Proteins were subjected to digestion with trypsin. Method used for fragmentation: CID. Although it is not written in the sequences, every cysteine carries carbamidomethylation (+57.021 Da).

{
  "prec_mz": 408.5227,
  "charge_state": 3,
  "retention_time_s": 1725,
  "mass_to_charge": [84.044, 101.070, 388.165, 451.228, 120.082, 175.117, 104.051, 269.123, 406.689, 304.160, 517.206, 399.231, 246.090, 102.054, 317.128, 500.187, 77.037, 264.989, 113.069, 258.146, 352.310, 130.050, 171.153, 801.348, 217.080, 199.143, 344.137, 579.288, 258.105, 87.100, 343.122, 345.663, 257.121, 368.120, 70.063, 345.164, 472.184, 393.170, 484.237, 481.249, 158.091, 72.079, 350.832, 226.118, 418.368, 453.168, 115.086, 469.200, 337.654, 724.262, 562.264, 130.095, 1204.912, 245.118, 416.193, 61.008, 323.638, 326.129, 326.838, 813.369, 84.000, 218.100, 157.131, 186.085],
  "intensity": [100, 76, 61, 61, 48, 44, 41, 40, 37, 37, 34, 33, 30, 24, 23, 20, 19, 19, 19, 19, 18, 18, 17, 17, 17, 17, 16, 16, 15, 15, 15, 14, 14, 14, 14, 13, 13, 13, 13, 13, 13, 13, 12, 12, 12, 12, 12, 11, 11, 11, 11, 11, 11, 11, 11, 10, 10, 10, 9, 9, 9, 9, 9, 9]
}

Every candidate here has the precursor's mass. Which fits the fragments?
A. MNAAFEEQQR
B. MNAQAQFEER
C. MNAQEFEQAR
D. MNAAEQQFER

The answer is D, MNAAEQQFER. b and y ions matched: 5 for A, 4 for B, 3 for C and 9 for D.

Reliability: very high
Fragment assignments: 175.117 -> y1, 304.160 -> y2, 451.228 -> y3, 226.118 -> y3++, 579.288 -> y4, 246.090 -> b2, 317.128 -> b3, 388.165 -> b4, 517.206 -> b5, 158.091 -> y1-NH3, 562.264 -> y4-NH3, 345.663 -> y5-NH3++, 84.044 -> E-H2O immonium, 101.070 -> Q immonium, 102.054 -> E immonium, 104.051 -> M immonium, 120.082 -> F immonium